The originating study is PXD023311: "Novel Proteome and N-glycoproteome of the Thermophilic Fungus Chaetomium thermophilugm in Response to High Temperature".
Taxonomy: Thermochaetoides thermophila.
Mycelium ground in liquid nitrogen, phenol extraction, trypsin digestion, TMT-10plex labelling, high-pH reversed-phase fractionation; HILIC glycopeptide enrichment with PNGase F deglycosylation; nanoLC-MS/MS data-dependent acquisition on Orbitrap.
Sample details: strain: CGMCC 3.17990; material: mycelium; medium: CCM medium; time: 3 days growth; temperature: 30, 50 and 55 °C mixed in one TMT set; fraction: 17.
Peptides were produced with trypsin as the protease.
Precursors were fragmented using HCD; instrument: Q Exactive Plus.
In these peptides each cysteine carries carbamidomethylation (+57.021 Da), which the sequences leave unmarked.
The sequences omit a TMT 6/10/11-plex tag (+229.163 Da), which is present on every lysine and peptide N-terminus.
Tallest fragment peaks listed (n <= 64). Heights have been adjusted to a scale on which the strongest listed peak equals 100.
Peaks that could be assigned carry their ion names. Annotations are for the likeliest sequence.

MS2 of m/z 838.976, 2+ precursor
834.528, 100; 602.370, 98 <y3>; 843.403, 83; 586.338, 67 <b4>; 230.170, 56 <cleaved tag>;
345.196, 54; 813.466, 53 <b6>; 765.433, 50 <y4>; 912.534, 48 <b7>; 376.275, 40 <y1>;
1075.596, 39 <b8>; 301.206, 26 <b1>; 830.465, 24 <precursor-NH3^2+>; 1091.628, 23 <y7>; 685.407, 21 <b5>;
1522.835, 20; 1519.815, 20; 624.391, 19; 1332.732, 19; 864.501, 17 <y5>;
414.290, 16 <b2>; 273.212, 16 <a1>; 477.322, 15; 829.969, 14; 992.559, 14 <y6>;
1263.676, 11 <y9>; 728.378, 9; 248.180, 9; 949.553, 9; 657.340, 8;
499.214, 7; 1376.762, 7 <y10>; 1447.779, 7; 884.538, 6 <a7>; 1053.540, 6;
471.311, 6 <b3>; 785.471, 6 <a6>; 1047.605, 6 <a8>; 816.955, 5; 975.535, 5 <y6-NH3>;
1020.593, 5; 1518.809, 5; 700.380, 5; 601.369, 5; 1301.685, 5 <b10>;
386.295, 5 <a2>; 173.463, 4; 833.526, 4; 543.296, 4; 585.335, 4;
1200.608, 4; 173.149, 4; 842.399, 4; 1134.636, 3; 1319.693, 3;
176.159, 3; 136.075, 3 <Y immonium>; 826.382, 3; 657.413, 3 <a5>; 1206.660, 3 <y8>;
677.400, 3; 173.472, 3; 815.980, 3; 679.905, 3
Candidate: ALGDVQVYPEK [probable, 90%]
PTMs: only the fixed ones
Explained intensity: 59%
Backbone bonds with an ion: 9 of 10
From protein: Elongation factor 2 (CTHT_0033570, G0S5T7)
Location: 198-208
Protein's organism: Chaetomium thermophilum
Probably co-isolated: DPTNADPIFTK (2+), giving 477.322: y2 | 543.296: b3 | 624.391: y3 | 657.340: b4 | 728.378: b5 | 834.528: y5 | 843.403: b6 | 949.553: y6 | 1020.593: y7 | 1053.540: b8 | 1134.636: y8 | 1200.608: b9 | 1332.732: y10